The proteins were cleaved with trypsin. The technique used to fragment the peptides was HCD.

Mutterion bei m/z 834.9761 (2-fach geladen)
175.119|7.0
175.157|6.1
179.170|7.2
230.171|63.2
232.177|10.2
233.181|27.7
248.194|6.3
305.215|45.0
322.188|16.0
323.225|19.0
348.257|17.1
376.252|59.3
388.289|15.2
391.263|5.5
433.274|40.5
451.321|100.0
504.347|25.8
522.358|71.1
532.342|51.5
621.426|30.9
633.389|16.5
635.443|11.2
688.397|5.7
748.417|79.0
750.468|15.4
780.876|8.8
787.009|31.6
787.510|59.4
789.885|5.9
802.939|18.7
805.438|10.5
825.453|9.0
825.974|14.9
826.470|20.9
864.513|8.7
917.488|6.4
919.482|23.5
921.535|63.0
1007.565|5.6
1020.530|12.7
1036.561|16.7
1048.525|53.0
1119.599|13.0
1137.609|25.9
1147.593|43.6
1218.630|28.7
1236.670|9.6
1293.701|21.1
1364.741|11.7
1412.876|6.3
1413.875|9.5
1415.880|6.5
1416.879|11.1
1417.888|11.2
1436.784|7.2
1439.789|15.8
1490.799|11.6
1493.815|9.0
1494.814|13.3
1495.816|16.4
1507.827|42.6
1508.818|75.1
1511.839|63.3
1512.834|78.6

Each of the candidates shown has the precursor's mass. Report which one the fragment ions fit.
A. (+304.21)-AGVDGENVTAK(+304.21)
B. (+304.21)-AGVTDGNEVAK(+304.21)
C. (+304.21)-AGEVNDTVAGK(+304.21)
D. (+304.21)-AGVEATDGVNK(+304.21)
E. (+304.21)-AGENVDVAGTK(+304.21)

(+304.21)-AGVTDGNEVAK(+304.21) (B).

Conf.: confident
Fragment assignments: 305.215 is intact tag; 348.257 is a1; 376.252 is b1; 433.274 is b2; 451.321 is y1; 504.347 is a3; 522.358 is y2; 532.342 is b3; 621.426 is y3; 633.389 is b4; 748.417 is b5; 750.468 is y4; 805.438 is b6; 825.974 is p-H2O++; 826.470 is p-NH3++; 864.513 is y5; 919.482 is b7; 921.535 is y6; 1020.530 is a8; 1036.561 is y7; 1048.525 is b8; 1119.599 is y8-H2O; 1137.609 is y8; 1147.593 is b9; 1218.630 is b10; 1236.670 is y9; 1293.701 is y10